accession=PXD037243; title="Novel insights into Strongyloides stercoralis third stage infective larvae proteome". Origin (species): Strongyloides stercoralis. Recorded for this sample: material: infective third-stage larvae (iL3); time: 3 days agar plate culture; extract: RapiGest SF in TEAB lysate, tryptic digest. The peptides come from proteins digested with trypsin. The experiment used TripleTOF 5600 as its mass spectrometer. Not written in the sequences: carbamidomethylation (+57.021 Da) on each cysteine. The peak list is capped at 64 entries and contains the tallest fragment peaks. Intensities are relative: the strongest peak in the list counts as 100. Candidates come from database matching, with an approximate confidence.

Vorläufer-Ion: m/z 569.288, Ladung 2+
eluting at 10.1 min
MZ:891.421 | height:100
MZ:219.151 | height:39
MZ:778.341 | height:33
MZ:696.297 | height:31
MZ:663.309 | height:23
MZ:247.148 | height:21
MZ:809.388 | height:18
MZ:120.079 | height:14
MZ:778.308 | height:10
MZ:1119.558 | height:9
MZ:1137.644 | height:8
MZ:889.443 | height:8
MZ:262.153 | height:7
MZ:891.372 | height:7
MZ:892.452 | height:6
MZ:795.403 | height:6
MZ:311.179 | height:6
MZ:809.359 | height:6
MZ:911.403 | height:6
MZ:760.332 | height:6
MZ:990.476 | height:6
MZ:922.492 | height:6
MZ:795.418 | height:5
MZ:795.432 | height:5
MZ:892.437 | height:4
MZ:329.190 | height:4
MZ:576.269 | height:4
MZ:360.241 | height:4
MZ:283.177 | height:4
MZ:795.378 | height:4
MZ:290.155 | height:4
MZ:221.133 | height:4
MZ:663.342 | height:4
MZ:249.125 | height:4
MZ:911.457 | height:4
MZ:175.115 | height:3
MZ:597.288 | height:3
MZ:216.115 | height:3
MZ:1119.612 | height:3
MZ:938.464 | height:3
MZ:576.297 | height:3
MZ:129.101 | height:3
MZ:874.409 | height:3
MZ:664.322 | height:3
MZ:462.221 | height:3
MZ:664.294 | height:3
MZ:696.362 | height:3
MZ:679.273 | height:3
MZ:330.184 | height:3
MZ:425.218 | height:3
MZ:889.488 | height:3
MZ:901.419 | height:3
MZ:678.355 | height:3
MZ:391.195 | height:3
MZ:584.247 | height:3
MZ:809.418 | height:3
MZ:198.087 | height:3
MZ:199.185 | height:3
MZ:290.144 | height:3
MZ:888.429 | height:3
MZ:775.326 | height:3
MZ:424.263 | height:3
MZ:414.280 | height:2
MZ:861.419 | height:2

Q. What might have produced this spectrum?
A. FVLDSNAESR
Match confidence: firm, 99%

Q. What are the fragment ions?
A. 262.153 = y2, 391.195 = y3, 576.269 = y5, 663.309 = y6, 778.341 = y7, 891.421 = y8, 990.476 = y9, 247.148 = b2, 760.332 = y7-H2O, 219.151 = a2, 120.079 = imm F

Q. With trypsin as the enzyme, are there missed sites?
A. No, none.

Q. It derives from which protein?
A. Succinate--CoA ligase [ADP-forming] subunit beta, mitochondrial (A0A0K0ECZ8), residues 247 to 256.